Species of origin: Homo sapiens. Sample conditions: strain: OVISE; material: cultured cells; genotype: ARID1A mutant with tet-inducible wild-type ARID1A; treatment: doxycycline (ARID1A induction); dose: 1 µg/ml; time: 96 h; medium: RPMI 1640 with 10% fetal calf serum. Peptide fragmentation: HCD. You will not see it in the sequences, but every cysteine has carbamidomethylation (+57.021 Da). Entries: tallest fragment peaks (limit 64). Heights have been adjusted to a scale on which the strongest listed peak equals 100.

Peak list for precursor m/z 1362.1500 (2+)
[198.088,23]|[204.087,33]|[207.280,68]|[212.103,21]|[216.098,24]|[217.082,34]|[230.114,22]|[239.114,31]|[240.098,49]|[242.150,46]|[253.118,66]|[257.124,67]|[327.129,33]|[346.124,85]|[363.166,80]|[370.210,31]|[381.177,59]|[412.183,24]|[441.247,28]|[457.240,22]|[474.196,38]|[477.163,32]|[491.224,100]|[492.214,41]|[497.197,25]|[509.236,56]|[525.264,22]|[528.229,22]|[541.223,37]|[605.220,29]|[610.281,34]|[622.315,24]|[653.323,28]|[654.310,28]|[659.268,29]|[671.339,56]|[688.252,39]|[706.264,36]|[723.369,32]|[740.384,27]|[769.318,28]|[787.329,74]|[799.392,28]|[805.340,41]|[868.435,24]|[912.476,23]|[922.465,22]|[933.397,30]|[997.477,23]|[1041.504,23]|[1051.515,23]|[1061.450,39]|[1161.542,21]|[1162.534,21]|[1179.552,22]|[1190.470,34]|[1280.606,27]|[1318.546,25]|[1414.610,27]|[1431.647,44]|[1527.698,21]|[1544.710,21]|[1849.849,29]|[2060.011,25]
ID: SEEMQTVQQEQLLQETQALQQSF (99%)
Formula: C114H183N31O44S; Theoretical neutral mass: 2722.2756 Da; Precursor error: +3.6 ppm; Explained intensity: 61%; Cleavages seen: 17 of 22; From protein: Plectin (PLEC, Q15149); Location: 2610-2632; Organism: Homo sapiens
Fragment assignments:
253.118	y_2 +SF
381.177	y_3 +Q
509.236	y_4 +Q
622.315	y_5 +L
922.465	y_8 +TQA
1051.515	y_9 +E
1179.552	y_10 +Q
217.082	b_2 +SE
346.124	b_3 +E
477.163	b_4 +M
605.220	b_5 +Q
706.264	b_6 +T
805.340	b_7 +V
933.397	b_8 +Q
1061.450	b_9 +Q
1318.546	b_11 +EQ
1431.647	b_12 +L
1544.710	b_13 +L
363.166	y_3-H2O
491.224	y_4-H2O
492.214	y_4-NH3
1161.542	y_10-H2O
1162.534	y_10-NH3
688.252	b_6-H2O
787.329	b_7-H2O
1414.610	b_12-NH3
1527.698	b_13-NH3
198.088	int. QS-H2O
212.103	int. QT-H2O
216.098	int. QS
230.114	int. QT
242.150	int. QL
257.124	int. QQ
370.210	int. LQQ
441.247	int. QALQ
457.240	int. QTVQ